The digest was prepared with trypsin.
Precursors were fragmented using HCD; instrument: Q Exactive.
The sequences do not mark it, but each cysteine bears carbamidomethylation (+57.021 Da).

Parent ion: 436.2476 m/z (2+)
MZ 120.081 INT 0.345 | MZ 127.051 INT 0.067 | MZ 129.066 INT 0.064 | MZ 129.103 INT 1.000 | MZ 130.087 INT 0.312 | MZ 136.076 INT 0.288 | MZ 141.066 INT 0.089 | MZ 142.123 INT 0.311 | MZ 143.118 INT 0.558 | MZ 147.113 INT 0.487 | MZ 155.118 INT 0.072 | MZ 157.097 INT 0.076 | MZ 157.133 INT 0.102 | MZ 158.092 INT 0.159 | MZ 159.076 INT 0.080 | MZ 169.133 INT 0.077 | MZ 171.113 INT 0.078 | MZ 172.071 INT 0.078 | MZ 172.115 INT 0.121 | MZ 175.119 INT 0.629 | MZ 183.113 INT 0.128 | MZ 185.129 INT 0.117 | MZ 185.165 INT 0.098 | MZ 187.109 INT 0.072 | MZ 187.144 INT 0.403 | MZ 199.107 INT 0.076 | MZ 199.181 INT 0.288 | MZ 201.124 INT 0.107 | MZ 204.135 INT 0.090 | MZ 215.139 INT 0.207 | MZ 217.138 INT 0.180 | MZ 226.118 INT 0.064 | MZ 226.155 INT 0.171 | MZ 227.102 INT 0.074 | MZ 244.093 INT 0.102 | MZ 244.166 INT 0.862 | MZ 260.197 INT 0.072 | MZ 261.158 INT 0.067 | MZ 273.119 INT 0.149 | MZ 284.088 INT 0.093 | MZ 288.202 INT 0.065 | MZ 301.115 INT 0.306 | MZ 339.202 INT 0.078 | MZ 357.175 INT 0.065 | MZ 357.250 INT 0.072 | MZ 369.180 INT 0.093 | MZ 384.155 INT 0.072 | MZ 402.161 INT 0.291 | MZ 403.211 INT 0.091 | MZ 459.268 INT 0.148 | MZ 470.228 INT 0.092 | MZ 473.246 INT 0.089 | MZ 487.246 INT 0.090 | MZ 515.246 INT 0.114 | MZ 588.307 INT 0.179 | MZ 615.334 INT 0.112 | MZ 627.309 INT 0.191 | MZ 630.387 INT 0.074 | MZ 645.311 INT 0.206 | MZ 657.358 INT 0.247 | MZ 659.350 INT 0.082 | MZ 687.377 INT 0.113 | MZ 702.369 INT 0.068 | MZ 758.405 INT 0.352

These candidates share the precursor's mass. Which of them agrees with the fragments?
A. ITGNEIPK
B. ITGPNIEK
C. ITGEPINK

Select A (ITGNEIPK).

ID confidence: high
Fragment matches: y1-H2O 129.103; y1-NH3 130.087; y1 147.113; a2 187.144; b2 215.139; y2-H2O 226.155; y2 244.166; int(TGN) 273.119; int(GNE) 301.115; int(NEI) 357.175; y3 357.250; b4-NH3 369.180; int(TGNE) 402.161; b5 515.246; y6 657.358; y7 758.405